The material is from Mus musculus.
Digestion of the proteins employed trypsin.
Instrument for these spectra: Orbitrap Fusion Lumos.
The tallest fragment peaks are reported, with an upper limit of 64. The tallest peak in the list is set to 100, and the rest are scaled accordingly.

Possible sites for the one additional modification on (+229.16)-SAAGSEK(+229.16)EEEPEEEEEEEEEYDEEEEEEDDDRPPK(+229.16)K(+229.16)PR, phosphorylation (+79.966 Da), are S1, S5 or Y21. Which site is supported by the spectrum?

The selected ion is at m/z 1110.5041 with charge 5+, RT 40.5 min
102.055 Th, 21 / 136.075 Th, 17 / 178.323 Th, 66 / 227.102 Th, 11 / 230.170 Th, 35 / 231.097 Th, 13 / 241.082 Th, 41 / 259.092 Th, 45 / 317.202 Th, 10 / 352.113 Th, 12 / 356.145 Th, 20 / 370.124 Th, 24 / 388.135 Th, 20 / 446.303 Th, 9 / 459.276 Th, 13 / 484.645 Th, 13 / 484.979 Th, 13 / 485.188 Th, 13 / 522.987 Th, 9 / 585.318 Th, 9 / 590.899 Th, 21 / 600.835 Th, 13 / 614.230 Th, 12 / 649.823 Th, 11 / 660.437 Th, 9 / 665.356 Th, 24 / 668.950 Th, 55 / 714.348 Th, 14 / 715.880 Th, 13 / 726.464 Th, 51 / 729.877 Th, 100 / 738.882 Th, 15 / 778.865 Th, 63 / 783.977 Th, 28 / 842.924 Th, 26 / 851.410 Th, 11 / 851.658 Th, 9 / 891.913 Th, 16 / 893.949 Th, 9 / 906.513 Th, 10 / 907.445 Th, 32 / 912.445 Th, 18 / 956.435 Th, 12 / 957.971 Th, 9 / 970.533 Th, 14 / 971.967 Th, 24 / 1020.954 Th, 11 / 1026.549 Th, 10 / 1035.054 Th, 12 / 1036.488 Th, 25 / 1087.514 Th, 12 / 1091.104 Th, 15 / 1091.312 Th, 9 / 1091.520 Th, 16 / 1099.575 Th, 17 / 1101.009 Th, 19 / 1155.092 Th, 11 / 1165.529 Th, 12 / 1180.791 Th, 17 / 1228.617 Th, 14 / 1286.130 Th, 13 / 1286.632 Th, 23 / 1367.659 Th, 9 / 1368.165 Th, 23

The modification resides on S5; written in full, (+229.16)-SAAGS(+79.97)EK(+229.16)EEEPEEEEEEEEEYDEEEEEEDDDRPPK(+229.16)K(+229.16)PR. On the basis of b1 at 317.202 and b3 at 459.276, the site that fits is S5, not S1. Take b10^2+ at 778.865, b12^2+ at 891.913 and b13^2+ at 956.435: this evidence fits S5 and not Y21.

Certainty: 0.99
Peak assignments: 102.055 [imm(E)] | 136.075 [imm(Y)] | 227.102 [EP internal] | 230.170 [tag ion] | 231.097 [EE-CO internal] | 241.082 [EE-H2O internal] | 259.092 [EE internal] | 317.202 [b1] | 356.145 [EEP internal] | 370.124 [EEE-H2O internal] | 388.135 [EEE internal] | 446.303 [y7^3+] | 459.276 [b3] | 484.645 [y8^3+] | 484.979 [y8^3+ isotope] | 485.188 [EEEP internal] | 522.987 [y9^3+] | 585.318 [b5-H3PO4] | 590.899 [y6^2+] | 600.835 [b8-H3PO4^2+] | 614.230 [PEEEE internal] | 649.823 [b8^2+] | 660.437 [y7-NH3^2+] | 665.356 [b9-H3PO4^2+] | 668.950 [y7^2+] | 714.348 [b9^2+] | 726.464 [y8^2+] | 729.877 [b10-H3PO4^2+] | 778.865 [b10^2+] | 783.977 [y9^2+] | 842.924 [b12-H3PO4^2+] | 891.913 [b12^2+] | 907.445 [b13-H3PO4^2+] | 956.435 [b13^2+] | 970.533 [y12^2+] | 971.967 [b14-H3PO4^2+] | 1020.954 [b14^2+] | 1026.549 [y13-NH3^2+] | 1035.054 [y13^2+] | 1036.488 [b15-H3PO4^2+] | 1099.575 [y14^2+] | 1101.009 [b16-H3PO4^2+] | 1155.092 [y15-H2O^2+] | 1165.529 [b17-H3PO4^2+] | 1180.791 [y6] | 1228.617 [y16^2+] | 1286.130 [y17^2+] | 1286.632 [y17^2+ isotope] | 1367.659 [y18^2+] | 1368.165 [y18^2+ isotope]